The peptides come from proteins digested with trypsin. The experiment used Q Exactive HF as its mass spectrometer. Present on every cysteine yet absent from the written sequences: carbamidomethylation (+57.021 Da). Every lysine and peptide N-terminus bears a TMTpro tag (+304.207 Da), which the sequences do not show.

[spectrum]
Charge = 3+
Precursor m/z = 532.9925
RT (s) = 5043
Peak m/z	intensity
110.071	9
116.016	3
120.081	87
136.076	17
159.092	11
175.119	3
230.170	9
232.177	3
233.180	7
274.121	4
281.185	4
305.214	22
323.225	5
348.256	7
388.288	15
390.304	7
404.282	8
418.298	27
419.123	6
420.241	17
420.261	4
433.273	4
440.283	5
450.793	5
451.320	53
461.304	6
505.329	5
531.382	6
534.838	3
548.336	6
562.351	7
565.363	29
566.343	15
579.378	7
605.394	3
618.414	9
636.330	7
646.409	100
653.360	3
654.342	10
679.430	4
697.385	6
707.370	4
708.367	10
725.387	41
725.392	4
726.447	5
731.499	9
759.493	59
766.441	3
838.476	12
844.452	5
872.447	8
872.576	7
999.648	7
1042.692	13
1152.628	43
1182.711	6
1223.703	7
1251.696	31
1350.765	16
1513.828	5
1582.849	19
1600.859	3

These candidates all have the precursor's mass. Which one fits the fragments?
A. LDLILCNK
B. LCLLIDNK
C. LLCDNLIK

Candidate A. Ion types: b and y; matched: 8 for A, 3 for B and 3 for C.

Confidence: almost certain, 98%
What each peak is:
- 305.21: tag ion
- 390.30: a1
- 418.30: b1
- 451.32: y1
- 505.33: a2
- 548.34: y2-17
- 565.36: y2
- 618.41: a3
- 646.41: b3
- 708.37: y3-17
- 725.39: y3
- 731.50: a4
- 759.49: b4
- 838.48: y4
- 872.58: b5